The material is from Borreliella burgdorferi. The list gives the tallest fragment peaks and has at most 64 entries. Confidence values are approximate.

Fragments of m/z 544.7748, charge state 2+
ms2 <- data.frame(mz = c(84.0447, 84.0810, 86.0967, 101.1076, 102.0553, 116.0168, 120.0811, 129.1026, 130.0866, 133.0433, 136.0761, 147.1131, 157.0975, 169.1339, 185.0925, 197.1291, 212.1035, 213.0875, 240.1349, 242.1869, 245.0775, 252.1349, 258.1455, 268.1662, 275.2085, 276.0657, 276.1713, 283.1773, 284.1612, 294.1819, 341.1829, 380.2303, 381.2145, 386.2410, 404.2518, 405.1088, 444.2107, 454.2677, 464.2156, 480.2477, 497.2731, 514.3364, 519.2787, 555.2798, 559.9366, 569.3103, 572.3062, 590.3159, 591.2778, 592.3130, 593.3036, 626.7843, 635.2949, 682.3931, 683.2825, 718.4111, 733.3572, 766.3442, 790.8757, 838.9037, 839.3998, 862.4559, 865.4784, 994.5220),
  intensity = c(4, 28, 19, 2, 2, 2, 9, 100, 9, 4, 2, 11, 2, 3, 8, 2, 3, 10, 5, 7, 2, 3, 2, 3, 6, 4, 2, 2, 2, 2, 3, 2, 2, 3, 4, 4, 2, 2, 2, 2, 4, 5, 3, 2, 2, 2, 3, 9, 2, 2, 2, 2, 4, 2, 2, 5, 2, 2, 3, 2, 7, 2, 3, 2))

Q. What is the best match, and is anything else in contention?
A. KFIT[+79.9663]DEKK
Certainty: near certain, 99%

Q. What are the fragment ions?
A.
m/z 129.1026: y1-H2O
m/z 84.0810: immonium K-NH3
m/z 86.0967: immonium L/I
m/z 147.1131: y1
m/z 120.0811: immonium F
m/z 130.0866: y1-NH3
m/z 275.2085: y2
m/z 404.2518: y3
m/z 84.0447: immonium E-H2O
m/z 519.2787: y4
m/z 386.2410: y3-H2O
m/z 102.0553: immonium E
m/z 276.1713: b2
m/z 101.1076: a1

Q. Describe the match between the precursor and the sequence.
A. Calculation gives m/z 544.7730, hence an error of +3.3 ppm.